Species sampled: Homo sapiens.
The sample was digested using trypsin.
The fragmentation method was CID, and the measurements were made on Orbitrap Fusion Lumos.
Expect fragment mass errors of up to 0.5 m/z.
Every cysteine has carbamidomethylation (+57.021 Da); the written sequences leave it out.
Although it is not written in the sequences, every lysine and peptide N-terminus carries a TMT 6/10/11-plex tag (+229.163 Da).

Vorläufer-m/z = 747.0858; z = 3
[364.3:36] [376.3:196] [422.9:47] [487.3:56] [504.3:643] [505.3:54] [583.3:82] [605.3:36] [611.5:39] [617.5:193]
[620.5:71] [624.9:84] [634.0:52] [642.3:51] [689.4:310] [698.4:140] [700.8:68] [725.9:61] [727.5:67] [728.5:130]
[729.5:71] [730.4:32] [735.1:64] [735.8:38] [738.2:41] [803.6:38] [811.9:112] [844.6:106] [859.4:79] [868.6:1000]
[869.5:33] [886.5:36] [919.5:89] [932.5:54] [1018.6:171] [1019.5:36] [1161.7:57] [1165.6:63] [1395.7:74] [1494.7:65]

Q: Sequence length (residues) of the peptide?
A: Its length is 15 residues.

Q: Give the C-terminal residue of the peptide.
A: Lysine (K)

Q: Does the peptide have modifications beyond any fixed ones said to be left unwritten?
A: Modified: yes (oxidation on M8).

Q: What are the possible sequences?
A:
1. NLYEGLVM(ox)TEVQIQK: 99%

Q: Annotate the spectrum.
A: b13^2 868.6 | y2 504.3 | b10-H2O^2 689.4 | y1 376.3 | y3 617.5 | b7 1018.6 | b10^2 698.4 | y4-NH3 728.5 | b12^2 811.9 | y5 844.6 | b6 919.5 | b9-H2O^2 624.9 | b8^2 583.3 | b13-H2O^2 859.4 | b10 1395.7 | b3 620.5 | y4-NH3 M+1 729.5 | y4-H2O 727.5 | b11 1494.7 | b8 1165.6 | b14^2 932.5 | y2 M+1 505.3 | b9^2 634.0 | y5^2 422.9 | y8^2 611.5 | b7 M+1 1019.5